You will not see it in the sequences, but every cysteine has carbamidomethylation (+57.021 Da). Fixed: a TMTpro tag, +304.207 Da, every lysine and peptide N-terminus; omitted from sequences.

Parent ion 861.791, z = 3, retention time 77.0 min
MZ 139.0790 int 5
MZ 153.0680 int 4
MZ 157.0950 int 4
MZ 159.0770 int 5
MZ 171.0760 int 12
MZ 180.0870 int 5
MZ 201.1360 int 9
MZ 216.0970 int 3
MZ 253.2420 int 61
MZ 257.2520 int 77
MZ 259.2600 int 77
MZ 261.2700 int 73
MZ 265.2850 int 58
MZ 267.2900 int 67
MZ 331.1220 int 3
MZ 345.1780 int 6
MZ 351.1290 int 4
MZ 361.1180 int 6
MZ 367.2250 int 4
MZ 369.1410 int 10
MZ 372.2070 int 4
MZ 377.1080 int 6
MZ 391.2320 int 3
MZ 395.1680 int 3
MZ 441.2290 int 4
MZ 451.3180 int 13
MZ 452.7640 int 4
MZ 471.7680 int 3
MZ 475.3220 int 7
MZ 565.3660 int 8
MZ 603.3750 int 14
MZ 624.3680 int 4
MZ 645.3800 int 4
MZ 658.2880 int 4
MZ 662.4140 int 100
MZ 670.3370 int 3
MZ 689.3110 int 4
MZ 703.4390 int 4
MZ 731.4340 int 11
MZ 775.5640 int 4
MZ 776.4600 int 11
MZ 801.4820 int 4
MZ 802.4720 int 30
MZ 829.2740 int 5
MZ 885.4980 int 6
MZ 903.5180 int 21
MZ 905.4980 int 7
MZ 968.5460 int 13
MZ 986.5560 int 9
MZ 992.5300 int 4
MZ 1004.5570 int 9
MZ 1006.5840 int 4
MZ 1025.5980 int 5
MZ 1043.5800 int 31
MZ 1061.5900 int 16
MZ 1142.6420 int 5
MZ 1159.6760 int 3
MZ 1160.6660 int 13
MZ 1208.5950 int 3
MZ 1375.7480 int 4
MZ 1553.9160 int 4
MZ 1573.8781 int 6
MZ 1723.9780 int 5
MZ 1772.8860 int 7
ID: GIQQATTGVSQDTSENPNK, probability 99%
PTMs: only the fixed ones
Monoisotopic mass: 2582.3433 Da
Bonds covered: 15 of 18
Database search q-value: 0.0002
Measured neutral mass: 2582.351 Da
Order not shown by the fragments: G1-I2, S10-Q11, D12-T13
Assignments:
451.3180 y1 +K
565.3660 y2 +N
662.4140 y3 +P
776.4600 y4 +N
905.4980 y5 +E
992.5300 y6 +S
1208.5950 y8 +DT
475.3220 b2 +GI
603.3750 b3 +Q
731.4340 b4 +Q
802.4720 b5 +A
903.5180 b6 +T
1004.5570 b7 +T
1061.5900 b8 +G
1160.6660 b9 +V
1375.7480 b11 +SQ
645.3800 y3-NH3
885.4980 b6-H2O
986.5560 b7-H2O
1043.5800 b8-H2O
1142.6420 b9-H2O
703.4390 a4
331.1220 internal-SQD
345.1780 internal-TGVS

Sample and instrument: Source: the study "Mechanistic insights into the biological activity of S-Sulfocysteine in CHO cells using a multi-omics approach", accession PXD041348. The sample originates from Cricetulus griseus. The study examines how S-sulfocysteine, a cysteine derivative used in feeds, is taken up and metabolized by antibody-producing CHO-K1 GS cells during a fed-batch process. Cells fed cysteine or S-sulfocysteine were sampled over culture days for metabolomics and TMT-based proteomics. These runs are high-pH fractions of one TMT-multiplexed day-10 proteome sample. Recorded for this sample: run type: fraction series; strain: CHO-K1 GS; material: cells; extract: tryptic peptides, high pH reversed-phase fraction; fraction: fraction 2. Proteolysis: trypsin. Instrument for these spectra: timsTOF Pro.